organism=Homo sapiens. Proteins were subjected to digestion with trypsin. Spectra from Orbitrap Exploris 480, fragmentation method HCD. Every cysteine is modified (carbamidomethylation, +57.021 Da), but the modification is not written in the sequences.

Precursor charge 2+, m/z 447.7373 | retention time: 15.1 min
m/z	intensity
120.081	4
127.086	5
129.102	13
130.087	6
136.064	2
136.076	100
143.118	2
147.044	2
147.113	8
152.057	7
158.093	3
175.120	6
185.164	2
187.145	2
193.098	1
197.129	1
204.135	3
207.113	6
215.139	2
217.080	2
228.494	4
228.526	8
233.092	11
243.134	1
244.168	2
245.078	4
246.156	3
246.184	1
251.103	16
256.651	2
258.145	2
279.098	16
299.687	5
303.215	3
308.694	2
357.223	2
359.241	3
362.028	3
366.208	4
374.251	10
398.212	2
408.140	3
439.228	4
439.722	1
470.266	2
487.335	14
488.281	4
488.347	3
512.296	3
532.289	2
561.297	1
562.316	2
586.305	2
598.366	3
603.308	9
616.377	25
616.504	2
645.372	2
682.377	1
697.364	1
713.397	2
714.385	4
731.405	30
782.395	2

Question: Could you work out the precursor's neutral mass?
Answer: First m/z − 1.00728, then × 2: 893.460 Da.

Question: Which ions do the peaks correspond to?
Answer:
y1-H2O	129.102
y1-NH3	130.087
immonium Y	136.076
y1	147.113
EL-CO internal	215.139
DE-CO internal	217.080
EL internal	243.134
y4++	244.168
DE internal	245.078
a2	251.103
b2	279.098
y5-H2O++	299.687
y2	303.215
y5++	308.694
y3-NH3	357.223
y6++	366.208
y3	374.251
b3	408.140
parent-NH3++	439.228
y4	487.335
y5-H2O	598.366
y5	616.377
y6-H2O	713.397
y6	731.405

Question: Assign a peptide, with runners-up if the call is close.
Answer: YDELARK
P(correct): 99%

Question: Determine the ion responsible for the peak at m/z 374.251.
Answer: The peak at m/z 374.251 is the ion y3, which here means the last 3 residues (ARK), charge 1+.

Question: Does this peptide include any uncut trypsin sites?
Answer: 1 (after R6).